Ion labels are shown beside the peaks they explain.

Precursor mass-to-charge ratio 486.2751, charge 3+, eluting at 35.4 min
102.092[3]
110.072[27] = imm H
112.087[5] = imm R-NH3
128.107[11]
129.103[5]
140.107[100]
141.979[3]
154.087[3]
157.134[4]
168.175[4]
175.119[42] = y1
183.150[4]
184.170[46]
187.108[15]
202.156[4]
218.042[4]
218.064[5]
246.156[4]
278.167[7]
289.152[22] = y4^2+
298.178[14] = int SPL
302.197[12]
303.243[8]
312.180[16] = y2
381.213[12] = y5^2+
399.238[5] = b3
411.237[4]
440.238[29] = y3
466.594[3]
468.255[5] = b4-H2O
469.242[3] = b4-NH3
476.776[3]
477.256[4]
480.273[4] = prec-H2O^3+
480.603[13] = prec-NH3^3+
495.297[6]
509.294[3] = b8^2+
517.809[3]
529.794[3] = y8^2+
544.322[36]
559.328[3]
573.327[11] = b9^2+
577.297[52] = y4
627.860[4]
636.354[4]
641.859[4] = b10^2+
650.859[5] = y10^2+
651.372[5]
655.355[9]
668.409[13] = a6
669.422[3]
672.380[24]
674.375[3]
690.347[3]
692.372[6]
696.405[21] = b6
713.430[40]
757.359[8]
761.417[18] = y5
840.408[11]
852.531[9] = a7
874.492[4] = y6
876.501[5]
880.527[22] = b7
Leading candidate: RIESPLK[+56.0262]HQHR (90%)
PTMs: propionylation on K7
Theoretical neutral mass: 1455.8059 Da
Precursor error: -1.7 ppm
Explained intensity: 46%
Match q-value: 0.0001
Observed mass: 1455.803 Da
Residues whose order the peaks leave open: I2-E3, S4-P5

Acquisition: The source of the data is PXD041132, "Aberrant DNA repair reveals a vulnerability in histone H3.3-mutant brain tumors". The sample was sourced from Homo sapiens. The sample: strain: U2OS; material: cells (histone gel bands from total extract). Protease for the digest: trypsin. The instrument in this experiment was Q Exactive HF; ions were fragmented by HCD.